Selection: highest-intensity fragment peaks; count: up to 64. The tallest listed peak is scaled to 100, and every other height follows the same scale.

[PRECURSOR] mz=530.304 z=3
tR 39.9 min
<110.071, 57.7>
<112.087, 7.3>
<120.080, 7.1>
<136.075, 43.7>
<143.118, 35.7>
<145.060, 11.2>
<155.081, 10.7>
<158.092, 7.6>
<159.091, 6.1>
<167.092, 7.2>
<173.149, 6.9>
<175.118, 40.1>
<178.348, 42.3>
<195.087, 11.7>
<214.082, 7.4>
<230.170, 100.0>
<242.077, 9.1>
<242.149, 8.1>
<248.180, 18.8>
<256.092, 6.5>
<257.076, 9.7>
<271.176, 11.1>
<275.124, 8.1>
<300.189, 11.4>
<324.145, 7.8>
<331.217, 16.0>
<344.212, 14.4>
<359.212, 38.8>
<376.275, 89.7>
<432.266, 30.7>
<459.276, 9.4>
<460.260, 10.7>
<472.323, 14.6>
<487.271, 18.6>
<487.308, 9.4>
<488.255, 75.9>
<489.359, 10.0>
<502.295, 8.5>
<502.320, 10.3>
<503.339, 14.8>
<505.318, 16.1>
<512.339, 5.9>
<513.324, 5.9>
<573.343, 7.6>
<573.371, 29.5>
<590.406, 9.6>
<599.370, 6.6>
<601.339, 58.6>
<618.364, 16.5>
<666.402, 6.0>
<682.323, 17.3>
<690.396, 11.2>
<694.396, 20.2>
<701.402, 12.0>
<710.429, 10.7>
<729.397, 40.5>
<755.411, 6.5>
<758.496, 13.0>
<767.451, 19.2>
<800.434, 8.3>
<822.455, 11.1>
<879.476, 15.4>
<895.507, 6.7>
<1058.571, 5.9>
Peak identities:
y1: 175.12
y4: 472.32
y5: 573.37
y6: 710.43
y7: 767.45
y8: 895.51
y9: 1058.57
b1: 331.22
b2: 432.27
b4: 694.40
b5: 822.46
b6: 879.48
y1-17: 158.09
y2-17: 271.18
b3-18: 513.32
a3: 503.34
a4: 666.40
Imm-H: 110.07
Imm-R-17: 112.09
Imm-Y: 136.08
whole tag: 230.17
Assignment: (tmt)-TTVYQGHTALLR - 99%
PTMs: a TMT 6/10/11-plex tag on the N-terminus
Intensity explained: 39%
Protein's organism: Mus musculus
Precursor neutral mass: 1587.890 Da
Order taken from the database: A9-L11

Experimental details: Organisms in this study: Homo sapiens and Mus musculus. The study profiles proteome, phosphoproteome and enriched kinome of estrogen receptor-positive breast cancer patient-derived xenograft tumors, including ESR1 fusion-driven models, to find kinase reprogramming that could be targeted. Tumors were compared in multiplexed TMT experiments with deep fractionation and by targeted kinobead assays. The sample: material: patient-derived xenograft tumor; clinical group: ER-positive breast cancer; fraction: 05. Digestion was done with trypsin. Mass spectrometer: LTQ Orbitrap. Fragmentation method: HCD.